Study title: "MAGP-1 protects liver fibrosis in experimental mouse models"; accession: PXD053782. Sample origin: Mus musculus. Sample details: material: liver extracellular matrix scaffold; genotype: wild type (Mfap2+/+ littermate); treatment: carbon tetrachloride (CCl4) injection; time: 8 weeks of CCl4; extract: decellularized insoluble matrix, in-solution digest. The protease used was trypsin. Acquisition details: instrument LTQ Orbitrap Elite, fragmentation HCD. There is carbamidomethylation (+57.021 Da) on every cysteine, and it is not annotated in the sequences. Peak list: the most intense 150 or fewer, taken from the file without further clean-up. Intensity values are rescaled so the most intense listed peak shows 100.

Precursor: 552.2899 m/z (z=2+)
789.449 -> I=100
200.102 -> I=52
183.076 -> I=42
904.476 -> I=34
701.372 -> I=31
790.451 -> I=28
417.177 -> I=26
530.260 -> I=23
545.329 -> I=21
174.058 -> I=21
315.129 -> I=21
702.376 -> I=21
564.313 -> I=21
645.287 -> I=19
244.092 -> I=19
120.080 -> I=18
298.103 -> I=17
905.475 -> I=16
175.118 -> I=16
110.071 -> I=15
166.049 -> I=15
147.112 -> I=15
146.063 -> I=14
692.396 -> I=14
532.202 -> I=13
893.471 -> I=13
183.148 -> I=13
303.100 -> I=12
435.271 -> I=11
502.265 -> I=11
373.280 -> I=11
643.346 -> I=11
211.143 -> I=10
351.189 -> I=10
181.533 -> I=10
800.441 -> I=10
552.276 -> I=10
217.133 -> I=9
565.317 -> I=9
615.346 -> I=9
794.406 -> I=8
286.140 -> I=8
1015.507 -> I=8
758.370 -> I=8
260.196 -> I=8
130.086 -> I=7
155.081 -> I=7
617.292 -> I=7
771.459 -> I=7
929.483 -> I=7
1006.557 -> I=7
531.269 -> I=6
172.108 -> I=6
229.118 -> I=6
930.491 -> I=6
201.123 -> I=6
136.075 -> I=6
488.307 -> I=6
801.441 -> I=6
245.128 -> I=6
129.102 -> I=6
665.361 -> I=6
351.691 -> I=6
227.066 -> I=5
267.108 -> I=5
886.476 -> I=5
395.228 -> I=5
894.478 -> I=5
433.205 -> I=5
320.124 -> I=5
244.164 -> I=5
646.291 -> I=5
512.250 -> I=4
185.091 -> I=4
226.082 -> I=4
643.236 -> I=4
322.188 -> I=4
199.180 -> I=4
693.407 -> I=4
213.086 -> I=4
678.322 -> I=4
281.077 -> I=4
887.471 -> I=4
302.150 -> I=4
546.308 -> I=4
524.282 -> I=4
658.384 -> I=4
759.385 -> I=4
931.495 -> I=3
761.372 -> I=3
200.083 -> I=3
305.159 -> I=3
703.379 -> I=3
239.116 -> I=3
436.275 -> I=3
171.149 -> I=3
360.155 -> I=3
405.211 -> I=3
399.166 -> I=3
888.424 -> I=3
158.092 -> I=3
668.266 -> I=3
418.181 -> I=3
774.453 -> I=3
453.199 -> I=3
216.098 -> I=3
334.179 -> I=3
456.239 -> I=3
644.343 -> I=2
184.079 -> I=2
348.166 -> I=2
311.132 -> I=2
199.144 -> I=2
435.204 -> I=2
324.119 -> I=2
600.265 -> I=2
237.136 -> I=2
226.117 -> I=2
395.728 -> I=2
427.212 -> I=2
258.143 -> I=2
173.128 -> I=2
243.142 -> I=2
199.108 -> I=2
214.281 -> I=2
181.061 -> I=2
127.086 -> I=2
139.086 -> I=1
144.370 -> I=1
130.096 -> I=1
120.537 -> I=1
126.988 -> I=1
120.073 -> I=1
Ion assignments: 147.112 (y1 +K); 260.196 (y2 +I); 373.280 (y3 +L); 488.307 (y4 +D); 545.329 (y5 +G); 692.396 (y6 +F); 789.449 (y7 +P); 395.228 (y7++); 904.476 (y8 +D); 200.102 (b2 +AQ); 315.129 (b3 +D); 129.102 (y1-H2O); 130.086 (y1-NH3); 1015.507 (y9-NH3); 183.076 (b2-NH3); 298.103 (b3-NH3); 172.108 (a2); 286.140 (internal-GDL); 302.150 (internal-PFG); 320.124 (internal-FGD); 360.155 (internal-DPF); 417.177 (internal-DPFG); 433.205 (internal-FGDL); 530.260 (internal-PFGDL); 643.346 (internal-PFGDLI); 120.080 (Imm-F); 184.079 (b2-NH3 iso1); 395.728 (y7++ iso1); 418.181 (internal-DPFG iso1); 790.451 (y7 iso1); 905.475 (y8 iso1)
Likeliest peptide: AQDPFGDLIK (99%)
Modified residues: none
Calculated mass: 1102.5659 Da
Mass error: -0.6 ppm
Share of listed intensity explained: 45%
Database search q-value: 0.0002
Source protein: ATP-dependent RNA helicase DHX58 (Dhx58, Q99J87)
Neutral mass: 1102.565 Da
Stretches of unproven order: A1-Q2